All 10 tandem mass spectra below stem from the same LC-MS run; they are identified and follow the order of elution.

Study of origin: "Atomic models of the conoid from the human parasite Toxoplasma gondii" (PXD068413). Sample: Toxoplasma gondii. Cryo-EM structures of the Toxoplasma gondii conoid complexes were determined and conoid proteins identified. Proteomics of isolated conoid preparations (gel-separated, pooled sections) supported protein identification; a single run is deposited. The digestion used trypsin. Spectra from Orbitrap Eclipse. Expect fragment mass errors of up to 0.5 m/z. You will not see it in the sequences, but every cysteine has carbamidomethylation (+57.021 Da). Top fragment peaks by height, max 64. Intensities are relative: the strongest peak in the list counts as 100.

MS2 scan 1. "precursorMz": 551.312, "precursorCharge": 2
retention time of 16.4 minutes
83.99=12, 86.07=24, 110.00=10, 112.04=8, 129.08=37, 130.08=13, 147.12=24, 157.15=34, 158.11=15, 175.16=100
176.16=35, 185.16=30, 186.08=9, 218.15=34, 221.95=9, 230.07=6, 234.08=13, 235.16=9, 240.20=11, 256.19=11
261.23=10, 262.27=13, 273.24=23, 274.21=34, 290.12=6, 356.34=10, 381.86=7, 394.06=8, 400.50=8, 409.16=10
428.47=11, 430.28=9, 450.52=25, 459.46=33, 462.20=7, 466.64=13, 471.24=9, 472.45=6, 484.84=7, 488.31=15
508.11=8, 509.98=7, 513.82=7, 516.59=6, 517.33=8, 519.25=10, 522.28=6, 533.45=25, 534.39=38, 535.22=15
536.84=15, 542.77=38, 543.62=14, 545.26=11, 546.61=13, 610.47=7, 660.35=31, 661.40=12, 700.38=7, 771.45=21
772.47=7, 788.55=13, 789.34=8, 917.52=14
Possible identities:
* ALEKDDVIAK 99%
Modified residues: none
Monoisotopic mass: 1100.6077 Da
Cleavages seen: 8 of 9
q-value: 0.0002
Organism: Toxoplasma gondii
Peak assignments: 86.07 imm. L/I, 129.08 y1-H2O, 147.12 y1, 157.15 a2, 185.16 b2, 218.15 y2, 273.24 y5^2+, 430.28 y4, 459.46 y8^2+, 542.77 parent-H2O^2+, 545.26 y5, 660.35 y6, 661.40 y6 isotope, 771.45 b7, 772.47 b7 isotope, 788.55 y7, 917.52 y8

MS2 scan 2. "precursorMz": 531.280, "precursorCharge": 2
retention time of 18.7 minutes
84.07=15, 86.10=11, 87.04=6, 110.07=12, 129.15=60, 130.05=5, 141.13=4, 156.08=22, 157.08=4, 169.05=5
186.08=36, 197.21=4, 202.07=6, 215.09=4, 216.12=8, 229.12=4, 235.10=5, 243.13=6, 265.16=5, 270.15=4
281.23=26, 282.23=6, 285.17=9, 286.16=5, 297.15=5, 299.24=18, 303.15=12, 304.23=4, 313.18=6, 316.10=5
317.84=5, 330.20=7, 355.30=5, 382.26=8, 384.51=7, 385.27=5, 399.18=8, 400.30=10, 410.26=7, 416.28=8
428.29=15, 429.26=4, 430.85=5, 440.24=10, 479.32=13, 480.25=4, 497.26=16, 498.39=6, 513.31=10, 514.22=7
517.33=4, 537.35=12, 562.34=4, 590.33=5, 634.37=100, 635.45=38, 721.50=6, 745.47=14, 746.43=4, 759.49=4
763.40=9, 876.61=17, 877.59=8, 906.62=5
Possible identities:
* GKLEPPHFH 99%
Modified residues: none
Monoisotopic mass: 1060.5454 Da
Cleavages seen: 7 of 8
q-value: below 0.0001
Organism: Toxoplasma gondii
Peak assignments: 86.10 imm. L/I, 110.07 imm. H, 156.08 y1, 169.05 b2-NH3, 186.08 b2, 281.23 b3-H2O, 285.17 y2-H2O, 299.24 b3, 303.15 y2, 382.26 y6^2+, 400.30 a4, 410.26 b4-H2O, 428.29 b4, 429.26 b4 isotope, 440.24 y3, 537.35 y4, 634.37 y5, 635.45 y5 isotope, 745.47 y6-H2O, 746.43 y6-H2O isotope, 759.49 b7, 763.40 y6, 876.61 y7, 877.59 y7 isotope, 906.62 b8

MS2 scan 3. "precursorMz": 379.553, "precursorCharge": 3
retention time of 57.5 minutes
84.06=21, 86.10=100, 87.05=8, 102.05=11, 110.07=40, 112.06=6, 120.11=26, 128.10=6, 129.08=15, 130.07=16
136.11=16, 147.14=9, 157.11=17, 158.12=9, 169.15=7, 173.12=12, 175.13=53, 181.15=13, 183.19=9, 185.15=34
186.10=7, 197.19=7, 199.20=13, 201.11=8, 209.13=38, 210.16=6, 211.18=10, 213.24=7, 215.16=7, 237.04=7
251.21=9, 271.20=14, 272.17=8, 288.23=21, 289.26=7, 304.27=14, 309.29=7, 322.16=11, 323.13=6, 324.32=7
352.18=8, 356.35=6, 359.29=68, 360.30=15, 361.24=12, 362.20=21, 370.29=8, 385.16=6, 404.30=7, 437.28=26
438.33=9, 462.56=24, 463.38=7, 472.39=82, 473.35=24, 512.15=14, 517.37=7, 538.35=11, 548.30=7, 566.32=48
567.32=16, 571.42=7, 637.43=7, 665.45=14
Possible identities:
* HALDEVLALR 99%
Modified residues: none
Monoisotopic mass: 1135.6350 Da
Cleavages seen: 8 of 9
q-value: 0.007
Organism: Toxoplasma gondii
Peak assignments: 86.10 imm. L/I, 110.07 imm. H, 157.11 y1-H2O, 175.13 y1, 181.15 a2, 209.13 b2, 271.20 y2-NH3, 288.23 y2, 304.27 b3-H2O, 322.16 b3, 359.29 y3, 360.30 y3 isotope, 437.28 b4, 438.33 b4 isotope, 472.39 y4, 473.35 y4 isotope, 548.30 b5-H2O, 566.32 b5, 567.32 b5 isotope, 571.42 y5, 665.45 b6

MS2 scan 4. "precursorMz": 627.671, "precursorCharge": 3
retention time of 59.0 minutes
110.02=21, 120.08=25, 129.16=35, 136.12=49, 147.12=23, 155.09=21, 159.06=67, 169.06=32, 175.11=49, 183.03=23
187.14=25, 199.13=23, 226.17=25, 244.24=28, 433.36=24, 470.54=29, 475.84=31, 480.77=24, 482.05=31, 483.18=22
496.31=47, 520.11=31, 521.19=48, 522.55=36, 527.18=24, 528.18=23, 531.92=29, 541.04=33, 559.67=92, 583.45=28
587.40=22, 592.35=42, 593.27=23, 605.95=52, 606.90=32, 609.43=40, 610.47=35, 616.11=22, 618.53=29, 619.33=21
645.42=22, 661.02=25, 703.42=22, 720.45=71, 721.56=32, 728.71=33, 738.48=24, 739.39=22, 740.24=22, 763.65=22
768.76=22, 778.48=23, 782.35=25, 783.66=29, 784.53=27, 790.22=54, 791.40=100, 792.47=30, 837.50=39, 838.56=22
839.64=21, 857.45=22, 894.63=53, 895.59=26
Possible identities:
* LHETSLGVGPVAQAAFQR 99%
Modified residues: none
Monoisotopic mass: 1879.9904 Da
Cleavages seen: 10 of 17
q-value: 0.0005
Organism: Toxoplasma gondii
Peak assignments: 110.02 imm. H, 120.08 imm. F, 175.11 y1, 496.31 b10^2+, 521.19 y4, 592.35 y5, 645.42 b13^2+, 703.42 y6-NH3, 720.45 y6, 721.56 y6 isotope, 738.48 b7, 790.22 b16^2+, 791.40 y7, 792.47 y7 isotope, 837.50 b8, 838.56 b8 isotope, 894.63 b9, 895.59 b9 isotope

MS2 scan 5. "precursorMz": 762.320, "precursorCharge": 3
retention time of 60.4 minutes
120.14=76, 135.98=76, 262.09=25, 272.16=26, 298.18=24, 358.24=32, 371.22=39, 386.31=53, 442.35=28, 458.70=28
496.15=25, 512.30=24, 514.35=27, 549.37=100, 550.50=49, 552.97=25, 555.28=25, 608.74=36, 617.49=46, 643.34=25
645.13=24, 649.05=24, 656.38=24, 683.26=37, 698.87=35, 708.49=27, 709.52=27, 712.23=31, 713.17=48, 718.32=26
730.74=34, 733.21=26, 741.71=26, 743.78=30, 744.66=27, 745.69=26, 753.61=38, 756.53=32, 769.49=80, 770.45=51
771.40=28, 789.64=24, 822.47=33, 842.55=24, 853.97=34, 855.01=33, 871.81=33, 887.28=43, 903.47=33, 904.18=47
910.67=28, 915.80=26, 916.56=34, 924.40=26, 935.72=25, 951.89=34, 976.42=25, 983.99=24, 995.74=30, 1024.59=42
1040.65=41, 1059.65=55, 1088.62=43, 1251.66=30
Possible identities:
* FNGPPPYNM(ox)YGDM(ox)GYYGGPR 99%
Modified residues: oxidation on M9 and oxidation on M13
Monoisotopic mass: 2283.9354 Da
Cleavages seen: 11 of 19
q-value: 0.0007
Organism: Toxoplasma gondii
Peak assignments: 120.14 imm. F, 135.98 imm. Y, 262.09 b2, 272.16 y2, 386.31 y4, 549.37 y5, 550.50 y5 isotope, 756.53 parent-H2O^3+, 769.49 y7, 770.45 y7 isotope, 887.28 y15^2+, 916.56 y8, 935.72 y16^2+, 983.99 y17^2+, 1088.62 y10, 1251.66 y11

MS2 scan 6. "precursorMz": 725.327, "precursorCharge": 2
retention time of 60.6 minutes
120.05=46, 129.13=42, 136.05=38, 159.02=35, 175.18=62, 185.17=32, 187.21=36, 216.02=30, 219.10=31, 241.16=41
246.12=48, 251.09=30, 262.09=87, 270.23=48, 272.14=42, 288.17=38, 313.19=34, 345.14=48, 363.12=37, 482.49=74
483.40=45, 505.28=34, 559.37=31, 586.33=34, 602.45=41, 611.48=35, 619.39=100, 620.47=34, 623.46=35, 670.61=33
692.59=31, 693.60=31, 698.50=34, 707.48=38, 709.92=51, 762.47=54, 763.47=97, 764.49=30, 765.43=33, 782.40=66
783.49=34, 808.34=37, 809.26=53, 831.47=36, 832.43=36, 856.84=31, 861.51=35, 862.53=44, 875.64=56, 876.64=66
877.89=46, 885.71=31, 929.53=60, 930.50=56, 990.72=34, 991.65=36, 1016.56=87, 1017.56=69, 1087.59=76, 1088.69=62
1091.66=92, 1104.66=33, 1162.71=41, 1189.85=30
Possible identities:
* M(ox)NTASFYPFEAR 99%
Modified residues: oxidation on M1
Monoisotopic mass: 1448.6395 Da
Cleavages seen: 8 of 11
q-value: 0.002
Organism: Toxoplasma gondii
Peak assignments: 136.05 imm. Y, 175.18 y1, 246.12 y2, 262.09 b2, 345.14 b3-H2O, 363.12 b3, 619.39 y5, 620.47 y5 isotope, 782.40 y6, 783.49 y6 isotope, 831.47 b7, 929.53 y7, 1016.56 y8, 1017.56 y8 isotope, 1087.59 y9, 1088.69 y9 isotope

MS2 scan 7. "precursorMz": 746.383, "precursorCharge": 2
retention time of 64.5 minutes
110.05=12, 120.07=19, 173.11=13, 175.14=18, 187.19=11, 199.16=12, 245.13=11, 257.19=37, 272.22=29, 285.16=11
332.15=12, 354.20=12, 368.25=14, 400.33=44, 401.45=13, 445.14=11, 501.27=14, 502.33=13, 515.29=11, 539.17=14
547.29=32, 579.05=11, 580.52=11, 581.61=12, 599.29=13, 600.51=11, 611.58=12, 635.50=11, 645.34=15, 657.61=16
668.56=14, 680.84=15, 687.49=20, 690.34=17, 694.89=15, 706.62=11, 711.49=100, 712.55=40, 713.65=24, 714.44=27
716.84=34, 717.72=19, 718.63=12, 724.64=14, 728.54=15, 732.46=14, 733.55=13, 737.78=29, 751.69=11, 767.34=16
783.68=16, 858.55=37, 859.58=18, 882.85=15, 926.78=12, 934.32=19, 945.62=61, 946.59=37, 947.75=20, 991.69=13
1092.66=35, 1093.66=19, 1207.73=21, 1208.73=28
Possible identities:
* GGGLDFSFPVDKPR 99%
Modified residues: none
Monoisotopic mass: 1490.7518 Da
Cleavages seen: 9 of 13
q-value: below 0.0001
Organism: Toxoplasma gondii
Peak assignments: 120.07 imm. F, 175.14 y1, 257.19 a4, 272.22 y2, 285.16 b4, 400.33 y3, 401.45 y3 isotope, 515.29 y4, 547.29 b6, 711.49 y6, 712.55 y6 isotope, 858.55 y7, 859.58 y7 isotope, 945.62 y8, 946.59 y8 isotope, 1092.66 y9, 1093.66 y9 isotope, 1207.73 y10

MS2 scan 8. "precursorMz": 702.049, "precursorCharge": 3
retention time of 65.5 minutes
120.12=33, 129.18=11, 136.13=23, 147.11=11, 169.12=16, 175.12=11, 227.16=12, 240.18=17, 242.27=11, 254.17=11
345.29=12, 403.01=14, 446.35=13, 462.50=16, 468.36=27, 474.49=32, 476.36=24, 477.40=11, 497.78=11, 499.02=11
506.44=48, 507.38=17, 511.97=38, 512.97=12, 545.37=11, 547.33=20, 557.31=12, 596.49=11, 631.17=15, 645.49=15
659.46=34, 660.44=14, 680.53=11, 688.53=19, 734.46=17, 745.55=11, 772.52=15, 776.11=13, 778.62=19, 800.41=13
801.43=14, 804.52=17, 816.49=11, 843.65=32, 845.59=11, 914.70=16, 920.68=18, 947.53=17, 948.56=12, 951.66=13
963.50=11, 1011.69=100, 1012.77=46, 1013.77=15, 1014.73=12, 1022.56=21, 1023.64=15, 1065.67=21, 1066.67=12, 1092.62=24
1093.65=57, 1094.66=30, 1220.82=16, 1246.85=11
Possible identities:
* AQRPSTYFAAPAAINVTAVR 99%
Modified residues: none
Monoisotopic mass: 2103.1225 Da
Cleavages seen: 13 of 19
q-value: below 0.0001
Organism: Toxoplasma gondii
Peak assignments: 120.12 imm. F, 136.13 imm. Y, 175.12 y1, 227.16 b4^2+, 345.29 y3, 403.01 b7^2+, 446.35 y4, 476.36 b8^2+, 506.44 y10^2+, 511.97 b9^2+, 545.37 y5, 547.33 b10^2+, 659.46 y6, 660.44 y6 isotope, 772.52 y7, 804.52 b7, 843.65 y8, 914.70 y9, 951.66 b8, 1011.69 y10, 1012.77 y10 isotope, 1022.56 b9, 1023.64 b9 isotope, 1065.67 y11-NH3 or a10, 1093.65 b10, 1094.66 b10 isotope

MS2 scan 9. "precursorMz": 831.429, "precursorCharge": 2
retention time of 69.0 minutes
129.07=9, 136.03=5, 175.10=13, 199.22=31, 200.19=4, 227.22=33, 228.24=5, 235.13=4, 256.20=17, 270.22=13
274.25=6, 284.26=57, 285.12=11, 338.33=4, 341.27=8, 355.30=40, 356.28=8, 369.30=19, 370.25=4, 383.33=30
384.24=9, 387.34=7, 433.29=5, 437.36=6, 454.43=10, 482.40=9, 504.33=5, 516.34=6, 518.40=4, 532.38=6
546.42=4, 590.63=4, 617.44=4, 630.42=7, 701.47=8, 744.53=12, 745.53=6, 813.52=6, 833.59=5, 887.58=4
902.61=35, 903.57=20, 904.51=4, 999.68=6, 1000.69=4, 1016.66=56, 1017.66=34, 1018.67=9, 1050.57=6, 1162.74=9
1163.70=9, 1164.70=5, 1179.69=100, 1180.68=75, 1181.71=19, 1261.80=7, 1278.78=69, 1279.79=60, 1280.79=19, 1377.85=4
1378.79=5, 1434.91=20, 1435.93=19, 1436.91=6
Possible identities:
* NVADVIYSVPAGDSVR 90%
Modified residues: none
Monoisotopic mass: 1660.8420 Da
Cleavages seen: 7 of 15
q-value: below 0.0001
Organism: Toxoplasma gondii
Peak assignments: 136.03 imm. Y, 175.10 y1, 256.20 y2-H2O, 274.25 y2, 383.33 b4-NH3, 384.24 b4-NH3 isotope, 482.40 b5-NH3, 516.34 y5-NH3, 701.47 y7, 887.58 y9, 1050.57 y10, 1163.70 y11, 1164.70 y11 isotope, 1377.85 y13

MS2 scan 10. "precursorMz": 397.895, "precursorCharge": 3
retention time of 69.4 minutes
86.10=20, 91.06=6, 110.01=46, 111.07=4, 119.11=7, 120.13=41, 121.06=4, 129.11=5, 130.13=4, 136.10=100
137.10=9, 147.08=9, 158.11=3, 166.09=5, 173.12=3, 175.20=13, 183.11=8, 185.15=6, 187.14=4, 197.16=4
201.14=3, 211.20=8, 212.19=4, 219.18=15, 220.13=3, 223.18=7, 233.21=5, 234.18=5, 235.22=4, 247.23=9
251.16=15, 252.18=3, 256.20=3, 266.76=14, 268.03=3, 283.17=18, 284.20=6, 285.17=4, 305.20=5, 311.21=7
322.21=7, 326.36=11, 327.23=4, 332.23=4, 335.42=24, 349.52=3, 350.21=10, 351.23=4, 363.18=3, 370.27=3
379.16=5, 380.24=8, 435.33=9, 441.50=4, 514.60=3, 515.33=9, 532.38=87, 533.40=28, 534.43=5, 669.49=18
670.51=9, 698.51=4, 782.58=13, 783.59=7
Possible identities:
* YFVLHPLFR 99%
Modified residues: none
Monoisotopic mass: 1190.6600 Da
Cleavages seen: 7 of 8
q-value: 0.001
Organism: Toxoplasma gondii
Peak assignments: 86.10 imm. L/I, 110.01 imm. H, 120.13 imm. F, 136.10 imm. Y, 158.11 y1-NH3, 175.20 y1, 266.76 y4^2+, 283.17 a2, 305.20 y2-NH3, 311.21 b2, 322.21 y2, 335.42 y5^2+, 435.33 y3, 441.50 y7^2+, 532.38 y4, 533.40 y4 isotope, 669.49 y5, 670.51 y5 isotope, 782.58 y6, 783.59 y6 isotope